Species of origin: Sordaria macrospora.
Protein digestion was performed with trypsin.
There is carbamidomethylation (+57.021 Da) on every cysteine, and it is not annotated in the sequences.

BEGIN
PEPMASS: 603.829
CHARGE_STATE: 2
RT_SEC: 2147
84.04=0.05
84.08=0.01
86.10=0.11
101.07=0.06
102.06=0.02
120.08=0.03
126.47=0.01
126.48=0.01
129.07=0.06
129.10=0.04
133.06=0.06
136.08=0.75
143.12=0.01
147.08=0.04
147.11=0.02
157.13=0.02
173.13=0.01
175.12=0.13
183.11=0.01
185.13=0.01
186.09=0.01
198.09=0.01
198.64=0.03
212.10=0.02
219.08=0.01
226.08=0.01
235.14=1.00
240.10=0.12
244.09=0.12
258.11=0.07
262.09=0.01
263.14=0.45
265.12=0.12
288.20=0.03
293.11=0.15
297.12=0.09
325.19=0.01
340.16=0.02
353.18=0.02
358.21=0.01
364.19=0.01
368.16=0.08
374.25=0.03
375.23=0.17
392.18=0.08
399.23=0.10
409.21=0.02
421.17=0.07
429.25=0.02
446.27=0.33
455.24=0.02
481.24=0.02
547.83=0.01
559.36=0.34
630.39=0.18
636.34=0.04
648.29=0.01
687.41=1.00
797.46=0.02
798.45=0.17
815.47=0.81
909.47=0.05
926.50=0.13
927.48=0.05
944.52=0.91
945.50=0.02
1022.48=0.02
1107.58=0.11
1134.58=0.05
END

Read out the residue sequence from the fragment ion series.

Precursor (2+) at m/z 603.829: neutral mass 1205.643 Da.

y series read C-terminus first; origin at water plus a proton (19.018):
y1 175.12: +156.10 = R
y2 288.20: +113.08 = L/I
y3 375.23: +87.03 = S
y4 446.27: +71.04 = A
y5 559.36: +113.09 = L/I
y6 630.39: +71.03 = A
y7 687.41: +57.02 = G
y8 815.47: +128.06 = Q
y9 944.52: +129.05 = E
y10 1107.58: +163.06 = Y
Interval from the last y ion to the full peptide (MH+): 99.07 = V

The b ladder begins at 1.007 (a proton) and is read from the N-terminus:
b2 263.14: +262.13 = a gap that could be V + Y
b3 392.18: +129.04 = E

Match: VYEQGALASIR, calculated mass 1205.640 Da. Caveat: nothing in these steps tells L from I.

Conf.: secure
Peak annotations: 175.12 = y1, 288.20 = y2, 375.23 = y3, 446.27 = y4, 559.36 = y5, 630.39 = y6, 687.41 = y7, 815.47 = y8, 944.52 = y9, 1107.58 = y10, 263.14 = b2, 392.18 = b3, 358.21 = y3-NH3, 429.25 = y4-NH3, 797.46 = y8-H2O, 798.45 = y8-NH3, 399.23 = y8-H2O^2+, 926.50 = y9-H2O, 235.14 = a2, 129.07 = internal GA, 157.13 = internal AL-CO, 185.13 = internal AL, 186.09 = internal QG, 240.10 = internal EQ-H2O, 258.11 = internal EQ, 265.12 = internal YE-CO, 293.11 = internal YE, 421.17 = internal YEQ, 84.04 = imm(E-H2O), 86.10 = imm(L/I), 101.07 = imm(Q), 102.06 = imm(E), 136.08 = imm(Y)